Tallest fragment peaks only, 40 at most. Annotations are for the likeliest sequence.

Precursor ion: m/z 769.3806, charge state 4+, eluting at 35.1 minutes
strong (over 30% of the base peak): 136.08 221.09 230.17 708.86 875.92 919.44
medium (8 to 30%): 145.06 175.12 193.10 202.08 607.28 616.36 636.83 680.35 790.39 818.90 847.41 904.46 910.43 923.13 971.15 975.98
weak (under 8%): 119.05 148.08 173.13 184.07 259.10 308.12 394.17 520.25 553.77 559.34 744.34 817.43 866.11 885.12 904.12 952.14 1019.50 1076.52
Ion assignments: y1 = 175.12, y6 = 520.25, y7 = 607.28, y8 = 744.34, y12^2+ = 636.83, y13^2+ = 680.35, y14^2+ = 708.86, y15^2+ = 790.39, y16^2+ = 818.90, y17^2+ = 847.41, y18^2+ = 875.92, y19^2+ = 919.44, y20^2+ = 975.98, y21^2+ = 1019.50, y23^2+ = 1076.52, y25^3+ = 866.11, y26^3+ = 885.12, y27^3+ = 904.12, y28^3+ = 923.13, y29^3+ = 952.14, y30^3+ = 971.15, b2 = 221.09, b3 = 308.12, y19-18^2+ = 910.43, b11-18^2+ = 553.77, a2 = 193.10, internal GS = 145.06, internal GSG-18 = 184.07, internal GSG = 202.08, internal GSGG = 259.10, internal GGSK(tmt) = 559.34, Imm-Y = 136.08, intact tag = 230.17, y27^3+ iso1 = 904.46
Candidate: YGSGGGSK(tmt)GGSISGGGYGSGGGK(tmt)HSSGGGSR (99%)
Chemical formula: C120[13C]8H202N40[15N]2O46
Precursor mass error: -1.1 ppm
Share of listed intensity explained: 93%
Species: Homo sapiens
Order not fixed by the main ion series: S7-K8, G20-K23, S26-S30

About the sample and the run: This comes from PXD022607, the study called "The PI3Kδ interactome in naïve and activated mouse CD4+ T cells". The sample was obtained from Mus musculus. Sample conditions: material: CD4+ T cell blasts; extract: streptavidin affinity purification; mixed: p110δ-AviTag vs control pull-down, unstimulated vs TCR-stimulated. Proteolytic enzyme: trypsin. Peptides were fragmented with HCD and the spectra were recorded on Q Exactive Plus.